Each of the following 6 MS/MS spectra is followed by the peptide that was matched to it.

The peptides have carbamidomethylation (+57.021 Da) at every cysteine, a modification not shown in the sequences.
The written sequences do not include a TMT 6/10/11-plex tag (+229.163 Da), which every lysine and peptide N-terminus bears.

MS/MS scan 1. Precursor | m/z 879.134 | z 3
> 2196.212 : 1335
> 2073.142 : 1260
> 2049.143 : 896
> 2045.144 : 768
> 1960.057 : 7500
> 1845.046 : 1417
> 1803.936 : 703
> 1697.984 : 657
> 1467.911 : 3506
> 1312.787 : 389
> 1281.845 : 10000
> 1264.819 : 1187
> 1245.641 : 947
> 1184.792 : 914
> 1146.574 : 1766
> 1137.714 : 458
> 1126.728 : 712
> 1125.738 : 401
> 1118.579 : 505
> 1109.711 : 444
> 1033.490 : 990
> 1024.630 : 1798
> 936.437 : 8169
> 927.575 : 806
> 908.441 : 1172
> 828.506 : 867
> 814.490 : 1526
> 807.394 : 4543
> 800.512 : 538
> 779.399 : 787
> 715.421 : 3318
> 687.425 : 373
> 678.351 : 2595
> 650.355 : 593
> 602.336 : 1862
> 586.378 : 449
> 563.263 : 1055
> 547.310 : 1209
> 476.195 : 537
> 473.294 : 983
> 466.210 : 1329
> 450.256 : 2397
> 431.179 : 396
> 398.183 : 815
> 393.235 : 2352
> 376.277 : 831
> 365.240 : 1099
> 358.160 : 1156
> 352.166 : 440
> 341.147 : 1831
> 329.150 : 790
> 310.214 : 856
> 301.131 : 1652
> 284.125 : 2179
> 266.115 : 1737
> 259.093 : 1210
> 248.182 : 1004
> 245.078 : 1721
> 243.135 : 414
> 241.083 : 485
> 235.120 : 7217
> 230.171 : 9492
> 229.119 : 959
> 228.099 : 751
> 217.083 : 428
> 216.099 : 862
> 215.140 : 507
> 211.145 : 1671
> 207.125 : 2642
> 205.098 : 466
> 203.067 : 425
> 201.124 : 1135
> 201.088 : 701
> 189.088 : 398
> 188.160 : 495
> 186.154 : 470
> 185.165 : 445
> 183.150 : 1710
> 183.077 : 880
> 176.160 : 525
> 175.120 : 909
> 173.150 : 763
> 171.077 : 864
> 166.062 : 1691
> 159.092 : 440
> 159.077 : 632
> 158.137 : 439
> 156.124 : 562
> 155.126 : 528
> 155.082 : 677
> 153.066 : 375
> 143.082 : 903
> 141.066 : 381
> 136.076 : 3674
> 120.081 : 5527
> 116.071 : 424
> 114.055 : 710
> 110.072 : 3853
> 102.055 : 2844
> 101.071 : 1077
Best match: YGPMEEPLVIEKDLPHYF (confidence 99%)
Peak identities: 329.150 y(2), 466.210 y(3), 563.263 y(4), 393.235 b(1), 450.256 b(2), 547.310 b(3), 678.351 b(4), 807.394 b(5), 936.437 b(6), 1033.490 b(7), 1146.574 b(8), 1245.641 b(9), 1845.046 b(12), 1960.057 b(13), 2073.142 b(14), 365.240 a(1), 650.355 a(4), 779.399 a(5), 908.441 a(6), 1118.579 a(8), 2045.144 a(14), 310.214 internal PLV, 398.183 internal PHY, 586.378 internal KDL, 602.336 internal EKD, 715.421 internal IEKD, 102.055 immonium E, 110.072 immonium H, 120.081 immonium F, 136.076 immonium Y, 230.171 intact tag

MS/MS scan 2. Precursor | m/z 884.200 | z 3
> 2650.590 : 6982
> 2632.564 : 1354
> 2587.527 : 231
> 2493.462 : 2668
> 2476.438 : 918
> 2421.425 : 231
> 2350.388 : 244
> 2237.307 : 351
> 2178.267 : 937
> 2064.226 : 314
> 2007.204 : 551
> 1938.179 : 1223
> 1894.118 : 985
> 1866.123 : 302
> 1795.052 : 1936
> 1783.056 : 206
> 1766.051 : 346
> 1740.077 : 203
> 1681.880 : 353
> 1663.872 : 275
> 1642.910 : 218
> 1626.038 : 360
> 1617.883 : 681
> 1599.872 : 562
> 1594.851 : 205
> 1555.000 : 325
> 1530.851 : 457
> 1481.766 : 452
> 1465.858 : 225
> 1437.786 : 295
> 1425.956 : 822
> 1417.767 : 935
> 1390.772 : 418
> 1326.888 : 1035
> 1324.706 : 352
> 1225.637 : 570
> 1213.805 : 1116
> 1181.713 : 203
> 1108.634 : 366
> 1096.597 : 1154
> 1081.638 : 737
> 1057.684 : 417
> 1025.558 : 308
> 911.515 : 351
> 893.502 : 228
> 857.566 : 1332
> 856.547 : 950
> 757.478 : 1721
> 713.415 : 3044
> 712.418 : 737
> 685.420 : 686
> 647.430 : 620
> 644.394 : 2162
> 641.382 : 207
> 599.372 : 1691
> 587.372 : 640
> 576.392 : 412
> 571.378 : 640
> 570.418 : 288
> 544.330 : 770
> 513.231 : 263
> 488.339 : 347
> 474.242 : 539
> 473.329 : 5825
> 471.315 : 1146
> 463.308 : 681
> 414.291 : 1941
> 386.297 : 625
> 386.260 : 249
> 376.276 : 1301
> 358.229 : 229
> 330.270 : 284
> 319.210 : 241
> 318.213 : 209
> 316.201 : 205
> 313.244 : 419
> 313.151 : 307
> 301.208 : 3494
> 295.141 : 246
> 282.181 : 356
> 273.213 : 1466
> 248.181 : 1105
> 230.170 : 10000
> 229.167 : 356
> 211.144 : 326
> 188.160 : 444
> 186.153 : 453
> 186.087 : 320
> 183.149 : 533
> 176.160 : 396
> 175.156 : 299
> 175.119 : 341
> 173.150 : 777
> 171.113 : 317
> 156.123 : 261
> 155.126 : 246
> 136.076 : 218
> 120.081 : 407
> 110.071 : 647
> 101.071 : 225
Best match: ALGQNPTNAEVLKVLGNPK (confidence 99%)
Peak identities: 376.276 y(1), 473.329 y(2), 587.372 y(3), 644.394 y(4), 757.478 y(5), 856.547 y(6), 1213.805 y(7), 1326.888 y(8), 1425.956 y(9), 1555.000 y(10), 1626.038 y(11), 1740.077 y(12), 1938.179 y(14), 2237.307 y(17), 2350.388 y(18), 301.208 b(1), 414.291 b(2), 471.315 b(3), 599.372 b(4), 713.415 b(5), 911.515 b(7), 1025.558 b(8), 1096.597 b(9), 1225.637 b(10), 1324.706 b(11), 1437.786 b(12), 1795.052 b(13), 1894.118 b(14), 2007.204 b(15), 2064.226 b(16), 2178.267 b(17), 1081.638 y(16)-H2O(2+), 893.502 b(7)-H2O, 273.213 a(1), 386.297 a(2), 571.378 a(4), 685.420 a(5), 1866.123 a(14), 2650.590 precursor, 171.113 internal LG, 186.087 internal GQ, 295.141 internal NPT-H2O, 313.151 internal NPT, 513.231 internal PTNAE, 570.418 internal VLK, 101.071 immonium Q, 230.170 intact tag

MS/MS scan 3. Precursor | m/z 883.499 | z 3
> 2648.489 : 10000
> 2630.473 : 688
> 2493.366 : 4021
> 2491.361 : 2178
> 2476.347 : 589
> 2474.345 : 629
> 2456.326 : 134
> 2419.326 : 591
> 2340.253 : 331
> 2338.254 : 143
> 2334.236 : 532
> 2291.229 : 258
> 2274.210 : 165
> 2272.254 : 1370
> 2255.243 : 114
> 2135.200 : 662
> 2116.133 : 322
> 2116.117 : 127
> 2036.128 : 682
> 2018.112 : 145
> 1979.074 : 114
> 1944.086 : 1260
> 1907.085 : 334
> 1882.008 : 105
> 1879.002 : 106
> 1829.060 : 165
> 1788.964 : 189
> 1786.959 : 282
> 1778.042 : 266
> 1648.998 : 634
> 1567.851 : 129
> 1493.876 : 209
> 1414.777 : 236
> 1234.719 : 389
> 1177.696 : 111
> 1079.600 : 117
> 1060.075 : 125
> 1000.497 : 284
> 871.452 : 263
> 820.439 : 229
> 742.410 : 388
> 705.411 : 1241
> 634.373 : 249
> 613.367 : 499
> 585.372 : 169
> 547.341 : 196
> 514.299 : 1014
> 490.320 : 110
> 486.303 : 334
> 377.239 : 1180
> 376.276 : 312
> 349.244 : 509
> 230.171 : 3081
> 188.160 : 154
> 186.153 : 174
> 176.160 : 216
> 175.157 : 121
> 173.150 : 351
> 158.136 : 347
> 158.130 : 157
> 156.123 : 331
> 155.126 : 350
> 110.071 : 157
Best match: FHVEEEGKGKDASGNK (confidence 99%)
Peak identities: 376.276 y(1), 490.320 y(2), 547.341 y(3), 634.373 y(4), 705.411 y(5), 820.439 y(6), 1177.696 y(7), 1234.719 y(8), 1648.998 y(10), 1778.042 y(11), 1907.085 y(12), 2036.128 y(13), 2135.200 y(14), 2272.254 y(15), 377.239 b(1), 514.299 b(2), 613.367 b(3), 742.410 b(4), 871.452 b(5), 1000.497 b(6), 1414.777 b(8), 1829.060 b(10), 1944.086 b(11), 2018.112 y(13)-H2O, 349.244 a(1), 486.303 a(2), 585.372 a(3), 2648.489 precursor, 110.071 immonium H, 230.171 intact tag

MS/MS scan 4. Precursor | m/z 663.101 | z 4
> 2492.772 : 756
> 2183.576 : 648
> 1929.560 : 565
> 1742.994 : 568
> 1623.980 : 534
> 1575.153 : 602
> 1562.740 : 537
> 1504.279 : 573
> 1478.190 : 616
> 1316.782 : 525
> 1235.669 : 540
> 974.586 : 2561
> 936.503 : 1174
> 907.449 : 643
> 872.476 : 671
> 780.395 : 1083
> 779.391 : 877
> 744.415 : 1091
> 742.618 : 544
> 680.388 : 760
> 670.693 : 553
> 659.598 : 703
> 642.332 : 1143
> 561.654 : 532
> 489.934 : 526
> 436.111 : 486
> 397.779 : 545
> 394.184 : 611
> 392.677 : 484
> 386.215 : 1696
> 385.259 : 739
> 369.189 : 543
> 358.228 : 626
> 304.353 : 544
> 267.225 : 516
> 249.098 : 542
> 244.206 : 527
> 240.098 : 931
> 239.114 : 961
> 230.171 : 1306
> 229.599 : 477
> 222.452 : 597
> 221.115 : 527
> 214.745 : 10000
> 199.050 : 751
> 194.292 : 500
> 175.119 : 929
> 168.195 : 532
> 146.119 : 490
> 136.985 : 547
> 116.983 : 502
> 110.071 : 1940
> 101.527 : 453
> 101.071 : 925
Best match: QMQKQQQQQQQHQQPNR (confidence 90%)
Peak identities: 175.119 y(1), 386.215 y(3), 642.332 y(5), 779.391 y(6), 907.449 y(7), 358.228 b(1), 974.586 b(4), 369.189 y(3)-NH3, 394.184 internal QQH, 101.071 immonium Q, 110.071 immonium H, 230.171 intact tag

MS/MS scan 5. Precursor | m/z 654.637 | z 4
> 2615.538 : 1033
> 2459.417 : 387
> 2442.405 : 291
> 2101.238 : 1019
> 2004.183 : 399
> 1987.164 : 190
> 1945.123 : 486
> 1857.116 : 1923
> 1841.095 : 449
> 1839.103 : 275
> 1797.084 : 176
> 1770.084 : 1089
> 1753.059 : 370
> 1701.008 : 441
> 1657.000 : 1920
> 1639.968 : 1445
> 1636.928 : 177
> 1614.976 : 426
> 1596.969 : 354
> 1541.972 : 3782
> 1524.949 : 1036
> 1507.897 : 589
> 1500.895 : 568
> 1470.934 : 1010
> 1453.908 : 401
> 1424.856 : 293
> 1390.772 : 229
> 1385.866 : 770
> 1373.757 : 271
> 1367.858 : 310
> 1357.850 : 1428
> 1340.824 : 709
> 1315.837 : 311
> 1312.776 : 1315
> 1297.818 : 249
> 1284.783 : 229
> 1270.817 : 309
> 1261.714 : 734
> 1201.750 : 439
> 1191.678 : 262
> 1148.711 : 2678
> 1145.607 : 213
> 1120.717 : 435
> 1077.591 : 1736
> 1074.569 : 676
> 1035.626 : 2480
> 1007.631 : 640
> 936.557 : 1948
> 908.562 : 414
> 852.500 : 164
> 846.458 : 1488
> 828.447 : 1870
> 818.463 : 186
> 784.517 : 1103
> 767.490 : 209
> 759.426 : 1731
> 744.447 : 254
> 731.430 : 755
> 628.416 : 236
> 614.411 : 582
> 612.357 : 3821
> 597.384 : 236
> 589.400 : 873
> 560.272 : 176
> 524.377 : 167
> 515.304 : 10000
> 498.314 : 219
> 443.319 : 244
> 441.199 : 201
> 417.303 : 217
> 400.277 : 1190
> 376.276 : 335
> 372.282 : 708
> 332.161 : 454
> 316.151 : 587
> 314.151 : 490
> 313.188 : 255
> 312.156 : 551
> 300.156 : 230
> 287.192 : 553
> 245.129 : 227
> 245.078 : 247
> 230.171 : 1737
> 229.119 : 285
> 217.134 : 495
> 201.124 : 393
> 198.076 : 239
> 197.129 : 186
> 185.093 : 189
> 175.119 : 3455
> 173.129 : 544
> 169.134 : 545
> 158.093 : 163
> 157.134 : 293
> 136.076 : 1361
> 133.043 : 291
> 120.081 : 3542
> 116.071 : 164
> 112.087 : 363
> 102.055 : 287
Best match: GIDPFSLDALSKEGIVALRR (confidence 99%)
Peak identities: 175.119 y(1), 614.411 y(5), 784.517 y(7), 1270.817 y(9), 1357.850 y(10), 1470.934 y(11), 1541.972 y(12), 1657.000 y(13), 1770.084 y(14), 1857.116 y(15), 2004.183 y(16), 2101.238 y(17), 287.192 b(1), 400.277 b(2), 515.304 b(3), 612.357 b(4), 759.426 b(5), 846.458 b(6), 1074.569 b(8), 1145.607 b(9), 158.093 y(1)-NH3, 498.314 y(4)-NH3, 597.384 y(5)-NH3, 767.490 y(7)-NH3, 1340.824 y(10)-NH3, 1453.908 y(11)-NH3, 1524.949 y(12)-NH3, 1639.968 y(13)-NH3, 1753.059 y(14)-NH3, 1839.103 y(15)-H2O, 1987.164 y(16)-NH3, 828.447 b(6)-H2O, 372.282 a(2), 731.430 a(5), 818.463 a(6), 2615.538 precursor, 173.129 internal SL-CO, 201.124 internal SL, 217.134 internal PF-CO, 229.119 internal ID, 245.129 internal PF, 300.156 internal LDA, 314.151 internal PFS-H2O, 316.151 internal SLD, 332.161 internal PFS, 560.272 internal PFSLD, 102.055 immonium E, 112.087 immonium R-NH3, 120.081 immonium F, 230.171 intact tag

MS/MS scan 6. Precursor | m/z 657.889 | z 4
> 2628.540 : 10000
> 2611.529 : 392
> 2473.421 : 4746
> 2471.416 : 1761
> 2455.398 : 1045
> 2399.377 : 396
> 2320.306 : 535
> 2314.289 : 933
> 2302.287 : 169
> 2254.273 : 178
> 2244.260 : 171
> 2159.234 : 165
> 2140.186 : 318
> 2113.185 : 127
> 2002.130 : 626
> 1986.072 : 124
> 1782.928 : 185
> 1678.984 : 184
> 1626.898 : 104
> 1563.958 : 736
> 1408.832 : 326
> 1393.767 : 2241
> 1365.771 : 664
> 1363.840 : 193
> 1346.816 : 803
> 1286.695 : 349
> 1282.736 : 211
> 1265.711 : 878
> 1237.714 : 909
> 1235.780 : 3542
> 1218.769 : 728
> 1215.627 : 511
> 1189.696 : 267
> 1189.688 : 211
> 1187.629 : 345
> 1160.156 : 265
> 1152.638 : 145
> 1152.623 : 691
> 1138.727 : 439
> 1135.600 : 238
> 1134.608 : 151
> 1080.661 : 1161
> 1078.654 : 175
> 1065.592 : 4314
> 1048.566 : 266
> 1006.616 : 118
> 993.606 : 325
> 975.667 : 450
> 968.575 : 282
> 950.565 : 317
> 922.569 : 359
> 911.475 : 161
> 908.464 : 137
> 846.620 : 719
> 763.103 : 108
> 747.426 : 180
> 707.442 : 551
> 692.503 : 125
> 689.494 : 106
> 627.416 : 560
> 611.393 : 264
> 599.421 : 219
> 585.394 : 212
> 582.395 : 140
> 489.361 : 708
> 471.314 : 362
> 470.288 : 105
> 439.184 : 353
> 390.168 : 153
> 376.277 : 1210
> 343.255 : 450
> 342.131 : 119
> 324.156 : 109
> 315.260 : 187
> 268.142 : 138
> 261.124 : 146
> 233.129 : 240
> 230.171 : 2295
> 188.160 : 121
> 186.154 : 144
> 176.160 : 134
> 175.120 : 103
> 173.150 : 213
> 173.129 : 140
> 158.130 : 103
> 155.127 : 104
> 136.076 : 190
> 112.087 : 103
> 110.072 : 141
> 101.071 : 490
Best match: IQRPPEDSIQPYEKIK (confidence 99%)
Peak identities: 376.277 y(1), 489.361 y(2), 846.620 y(3), 975.667 y(4), 1138.727 y(5), 1235.780 y(6), 1363.840 y(7), 1563.958 y(9), 1678.984 y(10), 2002.130 y(13), 343.255 b(1), 471.314 b(2), 627.416 b(3), 950.565 b(6), 1065.592 b(7), 1152.623 b(8), 1265.711 b(9), 1393.767 b(10), 1782.928 b(13), 2140.186 b(14), 1346.816 y(7)-NH3, 707.442 b(4)-NH3, 1048.566 b(7)-NH3, 1134.608 b(8)-H2O, 1135.600 b(8)-NH3, 315.260 a(1), 599.421 a(3), 922.569 a(6), 1237.714 a(9), 1365.771 a(10), 2628.540 precursor, 324.156 internal PPE, 342.131 internal PED, 390.168 internal PYE, 439.184 internal PPED, 747.426 internal PYEK, 101.071 immonium Q, 112.087 immonium R-NH3, 136.076 immonium Y, 230.171 intact tag

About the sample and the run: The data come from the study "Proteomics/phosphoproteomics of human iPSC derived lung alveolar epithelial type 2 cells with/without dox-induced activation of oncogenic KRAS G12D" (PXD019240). In terms of species, the sample is from Homo sapiens. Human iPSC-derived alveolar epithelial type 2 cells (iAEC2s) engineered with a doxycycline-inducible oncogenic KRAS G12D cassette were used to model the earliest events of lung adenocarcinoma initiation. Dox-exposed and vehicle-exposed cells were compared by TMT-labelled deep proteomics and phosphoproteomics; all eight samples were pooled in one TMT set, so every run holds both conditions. Enzyme: trypsin. Acquisition was done on Q Exactive HF-X. The peak lists were processed by MaxQuant, which moves fragments of known charge to their 1+ m/z.